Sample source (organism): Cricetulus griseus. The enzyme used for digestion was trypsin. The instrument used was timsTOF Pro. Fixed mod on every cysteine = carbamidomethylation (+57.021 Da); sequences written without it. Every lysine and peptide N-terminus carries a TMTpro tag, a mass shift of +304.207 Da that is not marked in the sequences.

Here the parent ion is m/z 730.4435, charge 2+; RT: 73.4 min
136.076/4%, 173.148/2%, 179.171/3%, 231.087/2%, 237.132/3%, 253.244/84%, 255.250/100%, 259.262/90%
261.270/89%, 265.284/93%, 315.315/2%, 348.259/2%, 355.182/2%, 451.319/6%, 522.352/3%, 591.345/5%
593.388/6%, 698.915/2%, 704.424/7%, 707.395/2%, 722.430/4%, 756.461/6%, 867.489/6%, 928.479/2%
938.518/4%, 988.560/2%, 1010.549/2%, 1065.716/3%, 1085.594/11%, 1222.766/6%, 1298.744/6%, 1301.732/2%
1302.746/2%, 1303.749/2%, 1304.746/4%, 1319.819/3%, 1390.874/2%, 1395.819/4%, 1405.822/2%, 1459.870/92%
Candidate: GTQIYAAK (0.90)
Theoretical neutral mass: 1458.8692 Da
Error: +2.3 ppm
Order not fixed by the main ion series: G1-Q3
Identified fragments: 136.076 imm Y; 451.319 y_1; 522.352 y_2; 591.345 b_3; 593.388 y_3; 704.424 b_4; 756.461 y_4; 867.489 b_5; 938.518 b_6; 1459.870 prec